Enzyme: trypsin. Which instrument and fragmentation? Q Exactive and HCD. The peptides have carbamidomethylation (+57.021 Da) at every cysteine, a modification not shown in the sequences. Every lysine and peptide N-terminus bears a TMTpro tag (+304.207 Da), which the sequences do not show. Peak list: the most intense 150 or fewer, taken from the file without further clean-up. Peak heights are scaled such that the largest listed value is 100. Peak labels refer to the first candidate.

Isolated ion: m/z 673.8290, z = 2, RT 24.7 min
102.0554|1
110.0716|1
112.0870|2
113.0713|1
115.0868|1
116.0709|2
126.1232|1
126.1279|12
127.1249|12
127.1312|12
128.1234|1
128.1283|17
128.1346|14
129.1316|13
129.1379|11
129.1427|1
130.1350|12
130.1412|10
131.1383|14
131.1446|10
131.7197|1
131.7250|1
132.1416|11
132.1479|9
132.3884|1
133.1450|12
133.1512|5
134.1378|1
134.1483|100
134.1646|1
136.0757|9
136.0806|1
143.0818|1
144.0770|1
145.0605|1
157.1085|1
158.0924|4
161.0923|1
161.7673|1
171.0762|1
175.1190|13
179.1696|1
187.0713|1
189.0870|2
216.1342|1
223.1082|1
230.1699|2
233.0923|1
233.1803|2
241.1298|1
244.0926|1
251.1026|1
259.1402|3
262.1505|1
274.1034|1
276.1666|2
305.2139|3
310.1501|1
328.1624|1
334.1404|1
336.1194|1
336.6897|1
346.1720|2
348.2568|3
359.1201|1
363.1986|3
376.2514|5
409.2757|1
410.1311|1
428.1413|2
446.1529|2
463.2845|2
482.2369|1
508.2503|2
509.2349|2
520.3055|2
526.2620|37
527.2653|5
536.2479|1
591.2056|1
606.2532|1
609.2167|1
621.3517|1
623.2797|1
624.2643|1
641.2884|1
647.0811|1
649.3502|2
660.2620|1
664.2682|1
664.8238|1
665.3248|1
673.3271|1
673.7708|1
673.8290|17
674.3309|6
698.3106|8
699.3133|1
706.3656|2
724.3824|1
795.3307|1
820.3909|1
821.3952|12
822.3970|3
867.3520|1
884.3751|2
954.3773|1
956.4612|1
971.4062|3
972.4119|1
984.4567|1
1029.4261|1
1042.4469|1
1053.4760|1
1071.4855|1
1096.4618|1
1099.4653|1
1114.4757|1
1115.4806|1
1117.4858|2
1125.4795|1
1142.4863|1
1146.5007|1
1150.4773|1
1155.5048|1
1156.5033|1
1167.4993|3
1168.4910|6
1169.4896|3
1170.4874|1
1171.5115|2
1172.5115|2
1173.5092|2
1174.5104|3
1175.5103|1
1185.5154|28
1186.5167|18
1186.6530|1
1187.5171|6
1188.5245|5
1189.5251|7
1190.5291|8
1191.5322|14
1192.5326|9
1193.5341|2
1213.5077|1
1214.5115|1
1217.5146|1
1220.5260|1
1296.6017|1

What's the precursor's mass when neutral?
That works out to 1345.643 Da: (m/z − 1.00728) × 2.

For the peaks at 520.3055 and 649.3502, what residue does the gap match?
Observed 129.0447, residue mass 129.0426, matched to glutamate (E).

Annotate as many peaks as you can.
102.06 (E immonium) | 112.09 (R-NH3 immonium) | 126.12 (reporter) | 126.13 (reporter) | 127.12 (reporter) | 127.13 (reporter) | 128.12 (reporter) | 128.13 (reporter) | 128.13 (reporter) | 129.13 (reporter) | 129.14 (reporter) | 129.14 (reporter) | 130.14 (reporter) | 130.14 (reporter) | 131.14 (reporter) | 131.14 (reporter) | 132.14 (reporter) | 132.15 (reporter) | 133.15 (reporter) | 133.15 (reporter) | 134.15 (reporter) | 136.08 (Y immonium) | 145.06 (int SG) | 157.11 (y1-H2O+) | 158.09 (y1-NH3+) | 161.09 (int ST-CO) | 171.08 (int ST-H2O) | 175.12 (y1+) | 187.07 (int GE) | 189.09 (int ST) | 223.11 (int YS-CO) | 233.09 (int YS-H2O) | 244.09 (int GEG) | 251.10 (int YS) | 259.14 (y2-NH3+) | 274.10 (int SGE) | 276.17 (y2+) | 305.21 (whole tag) | 336.12 (int GDY) | 346.17 (y3-NH3+) | 348.26 (a1+) | 359.12 (int GEGD) | 363.20 (y3+) | 376.25 (b1+) | 463.28 (b2+) | 508.25 (y4-H2O+) | 509.23 (y4-NH3+) | 520.31 (b3+) | 526.26 (y4+) | 527.27 (y4+ 13C) | 621.35 (a4+) | 623.28 (y5-H2O+) | 624.26 (y5-NH3+) | 641.29 (y5+) | 649.35 (b4+) | 664.82 (prec-H2O++) | 665.32 (prec-H2O++ 13C) | 673.83 (prec++) | 674.33 (prec++ 13C) | 698.31 (y6+) | 699.31 (y6+ 13C) | 706.37 (b5+) | 821.40 (b6+) | 822.40 (b6+ 13C) | 867.35 (y8-NH3+) | 884.38 (y8+) | 954.38 (y9-NH3+) | 956.46 (a7+) | 971.41 (y9+) | 972.41 (y9+ 13C) | 984.46 (b7+) | 1053.48 (b8-H2O+) | 1071.49 (b8+)

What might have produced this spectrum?
* ASGEGDYSTR (prob. 99%)